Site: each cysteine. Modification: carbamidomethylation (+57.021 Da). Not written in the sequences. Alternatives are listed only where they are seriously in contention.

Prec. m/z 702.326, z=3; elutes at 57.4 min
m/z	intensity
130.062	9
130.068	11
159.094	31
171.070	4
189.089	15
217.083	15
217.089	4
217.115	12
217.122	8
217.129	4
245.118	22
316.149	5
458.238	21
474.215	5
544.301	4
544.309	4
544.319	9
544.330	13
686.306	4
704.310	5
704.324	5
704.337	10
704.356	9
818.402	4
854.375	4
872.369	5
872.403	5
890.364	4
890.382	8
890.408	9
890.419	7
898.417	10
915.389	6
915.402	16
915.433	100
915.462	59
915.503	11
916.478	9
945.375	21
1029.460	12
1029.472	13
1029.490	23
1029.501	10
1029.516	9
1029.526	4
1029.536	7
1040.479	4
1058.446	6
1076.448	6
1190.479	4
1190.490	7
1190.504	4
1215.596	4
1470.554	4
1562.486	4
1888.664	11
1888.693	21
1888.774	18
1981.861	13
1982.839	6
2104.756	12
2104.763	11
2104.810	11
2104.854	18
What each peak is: 544.319 y4 | 704.356 y5 | 818.402 y6 | 915.433 y7 | 1029.490 y8 | 245.118 b2 | 316.149 b3 | 474.215 b5 | 704.310 b7 | 890.382 b8 | 1076.448 b9 | 1190.504 b10 | 898.417 y7-NH3 | 686.306 b7-H2O | 872.369 b8-H2O | 1058.446 b9-H2O | 217.115 a2 | 159.094 Imm-W
First choice: [Dimethyl]-SEAGTTEWWNPNCQQLR (90%)
Molecular formula: C90H133N27O30S
Share of listed intensity explained: 36%
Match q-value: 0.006

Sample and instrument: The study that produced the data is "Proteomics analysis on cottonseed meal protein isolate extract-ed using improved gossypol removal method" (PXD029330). Species sampled: Gossypium hirsutum. The study developed an alkaline extraction with an acidified ethanol gossypol-removal step to make a cottonseed meal protein isolate fit for human food. Label-free shotgun proteomics compared the isolate before and after gossypol removal, with three biological replicates each. Digestibility fractions from an in vitro pepsin and trypsin/chymotrypsin assay were also profiled. Experimental condition: material: cottonseed meal protein isolate; treatment: gossypol removal (phosphoric acid in ethanol). The digesting enzyme was trypsin. For these measurements the instrument was TripleTOF 6600.